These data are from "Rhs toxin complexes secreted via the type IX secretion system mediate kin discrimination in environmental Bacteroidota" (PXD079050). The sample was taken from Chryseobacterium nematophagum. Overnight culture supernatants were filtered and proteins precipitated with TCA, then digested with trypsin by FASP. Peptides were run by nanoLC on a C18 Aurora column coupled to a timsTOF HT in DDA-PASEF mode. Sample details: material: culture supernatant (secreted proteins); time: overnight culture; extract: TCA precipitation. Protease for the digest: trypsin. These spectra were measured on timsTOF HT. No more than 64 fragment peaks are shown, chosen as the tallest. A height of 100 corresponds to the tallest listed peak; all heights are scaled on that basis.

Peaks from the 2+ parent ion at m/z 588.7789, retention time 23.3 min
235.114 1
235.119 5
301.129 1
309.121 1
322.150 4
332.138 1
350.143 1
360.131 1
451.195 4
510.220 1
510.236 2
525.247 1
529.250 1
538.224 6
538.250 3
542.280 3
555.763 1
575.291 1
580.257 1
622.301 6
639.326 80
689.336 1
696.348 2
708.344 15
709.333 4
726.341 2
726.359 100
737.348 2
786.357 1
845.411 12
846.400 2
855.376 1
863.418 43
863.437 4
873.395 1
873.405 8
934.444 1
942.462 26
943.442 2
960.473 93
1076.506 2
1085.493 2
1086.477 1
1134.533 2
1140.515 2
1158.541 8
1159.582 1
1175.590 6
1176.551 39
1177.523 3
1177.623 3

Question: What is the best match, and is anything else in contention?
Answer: TDPHSPGYFR
Probability: 99%

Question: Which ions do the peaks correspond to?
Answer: 726.36 y6; 960.47 y8; 639.33 y5; 863.42 y7; 1176.55 precursor; 942.46 y8-H2O; 708.34 y6-H2O; 845.41 y7-H2O; 538.22 b5; 622.30 y5-NH3; 235.12 internal-PH; 709.33 y6-NH3; 322.15 internal-PHS; 451.20 b4; 538.25 y9 2+; 542.28 y4; 846.40 y7-NH3; 943.44 y8-NH3; 529.25 y9-H2O 2+; 525.25 y4-NH3; 855.38 b8; 580.26 precursor-NH3 2+

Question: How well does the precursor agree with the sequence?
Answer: Taking 588.7753 as the calculated m/z, the error equals +6.2 ppm.

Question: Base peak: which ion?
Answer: m/z 726.359 is assigned as y6, that is, the last 6 residues (SPGYFR), charge 1+.

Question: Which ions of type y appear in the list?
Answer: y4, y5, y6, y7, y8 and y9.